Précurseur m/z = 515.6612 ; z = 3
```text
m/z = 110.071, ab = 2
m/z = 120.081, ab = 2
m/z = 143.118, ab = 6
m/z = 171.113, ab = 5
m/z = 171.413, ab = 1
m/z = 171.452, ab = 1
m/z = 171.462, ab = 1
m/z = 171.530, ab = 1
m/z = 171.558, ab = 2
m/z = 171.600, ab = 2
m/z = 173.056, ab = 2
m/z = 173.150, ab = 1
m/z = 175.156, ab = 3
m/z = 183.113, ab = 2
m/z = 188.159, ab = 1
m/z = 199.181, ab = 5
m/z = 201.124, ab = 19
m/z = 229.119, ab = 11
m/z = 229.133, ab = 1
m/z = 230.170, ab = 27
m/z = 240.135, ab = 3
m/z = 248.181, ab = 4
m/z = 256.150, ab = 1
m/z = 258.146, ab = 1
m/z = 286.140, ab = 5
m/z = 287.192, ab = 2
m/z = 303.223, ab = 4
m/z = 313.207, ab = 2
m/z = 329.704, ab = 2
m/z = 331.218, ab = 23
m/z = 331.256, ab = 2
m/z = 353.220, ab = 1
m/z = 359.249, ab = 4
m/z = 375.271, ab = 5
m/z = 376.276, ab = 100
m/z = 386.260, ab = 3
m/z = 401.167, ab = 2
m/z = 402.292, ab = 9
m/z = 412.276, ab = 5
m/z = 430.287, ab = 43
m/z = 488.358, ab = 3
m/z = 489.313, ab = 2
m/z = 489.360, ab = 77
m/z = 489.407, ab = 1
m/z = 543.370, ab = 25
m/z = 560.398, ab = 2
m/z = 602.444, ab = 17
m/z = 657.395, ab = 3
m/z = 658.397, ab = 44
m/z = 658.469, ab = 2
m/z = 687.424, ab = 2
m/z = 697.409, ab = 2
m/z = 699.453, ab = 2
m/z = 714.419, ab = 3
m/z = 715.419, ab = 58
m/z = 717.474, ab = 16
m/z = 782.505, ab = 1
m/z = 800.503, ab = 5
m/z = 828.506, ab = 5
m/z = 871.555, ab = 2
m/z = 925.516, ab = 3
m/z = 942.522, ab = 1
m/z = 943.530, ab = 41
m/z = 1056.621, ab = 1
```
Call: [+229.1629]-TVIDGLDLLK[+229.1629] - 0.99
Mods: a TMT 6/10/11-plex tag on the N-terminus and a TMT 6/10/11-plex tag on K10; Elemental formula: C65[13C]8H127N13[15N]2O20; Calculated mass: 1543.9591 Da; Intensity explained: 88%; Cleavages seen: 9 of 9; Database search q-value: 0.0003; Protein: Nonsense-mediated mRNA decay factor SMG5 (SMG5, Q9UPR3)
Peaks accounted for:
GL-CO internal	143.118
GL internal	171.113
DG internal	173.056
ID-CO internal	201.124
ID internal	229.119
intact tag	230.170
IDG internal	286.140
a1	303.223
b1	331.218
y1-NH3	359.249
y1	376.276
DGLD internal	401.167
a2	402.292
b2-H2O	412.276
b2	430.287
y2	489.360
b3	543.370
y3	602.444
b4	658.397
a5	687.424
b5-H2O	697.409
b5	715.419
y4	717.474
a6	800.503
b6	828.506
b7-H2O	925.516
b7	943.530
b8	1056.621

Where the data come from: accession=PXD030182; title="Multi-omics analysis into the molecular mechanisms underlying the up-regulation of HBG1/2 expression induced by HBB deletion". Derived from Homo sapiens. Peptides were generated by digestion with trypsin. Setup: LTQ Orbitrap, HCD.